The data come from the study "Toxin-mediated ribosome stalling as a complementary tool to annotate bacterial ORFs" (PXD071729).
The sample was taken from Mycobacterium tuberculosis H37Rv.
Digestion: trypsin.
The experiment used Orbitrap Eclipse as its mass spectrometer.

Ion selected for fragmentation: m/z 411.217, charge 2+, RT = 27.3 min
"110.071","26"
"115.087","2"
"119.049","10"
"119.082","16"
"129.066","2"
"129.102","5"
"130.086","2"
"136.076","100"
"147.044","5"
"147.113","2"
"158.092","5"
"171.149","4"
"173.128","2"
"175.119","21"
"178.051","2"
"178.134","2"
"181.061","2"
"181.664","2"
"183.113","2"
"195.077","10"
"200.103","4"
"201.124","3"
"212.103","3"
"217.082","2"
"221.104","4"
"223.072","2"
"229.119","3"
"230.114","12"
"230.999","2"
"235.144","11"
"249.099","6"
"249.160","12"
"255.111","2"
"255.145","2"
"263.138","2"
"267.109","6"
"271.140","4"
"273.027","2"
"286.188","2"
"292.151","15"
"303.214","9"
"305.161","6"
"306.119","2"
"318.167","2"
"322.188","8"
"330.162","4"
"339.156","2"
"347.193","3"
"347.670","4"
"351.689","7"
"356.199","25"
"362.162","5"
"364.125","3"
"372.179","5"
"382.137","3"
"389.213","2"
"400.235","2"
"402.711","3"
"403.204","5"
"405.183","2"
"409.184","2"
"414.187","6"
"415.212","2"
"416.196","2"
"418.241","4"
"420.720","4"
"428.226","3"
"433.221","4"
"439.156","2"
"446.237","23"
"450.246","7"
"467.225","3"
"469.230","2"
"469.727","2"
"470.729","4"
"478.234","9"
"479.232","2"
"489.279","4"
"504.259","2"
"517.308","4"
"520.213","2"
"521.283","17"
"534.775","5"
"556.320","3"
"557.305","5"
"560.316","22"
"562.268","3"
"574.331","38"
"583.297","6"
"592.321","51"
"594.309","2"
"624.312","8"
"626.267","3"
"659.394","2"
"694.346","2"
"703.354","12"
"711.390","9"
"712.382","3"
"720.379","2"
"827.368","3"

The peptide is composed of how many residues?
Number of residues: 7.

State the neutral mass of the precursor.
820.419 Da, from (m/z − 1.00728) × 2.

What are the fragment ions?
175.12 = y1, 322.19 = y2, 450.25 = y3, 521.28 = y4, 592.32 = y5, 720.38 = y6, 230.11 = b2, 158.09 = y1-NH3, 305.16 = y2-NH3, 433.22 = y3-NH3, 504.26 = y4-NH3, 703.35 = y6-NH3, 212.10 = b2-H2O, 271.14 = int(QAA)

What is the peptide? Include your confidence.
TQAAQFR (prob. 0.99)
Another precursor seems to contribute: YLDEHGVDRK, 3+, precursor 411.21. Ions: 147.11 = y1, 303.21 = y2, 418.24 = y3, 517.31 = y4, 574.33 = y5, 711.39 = y6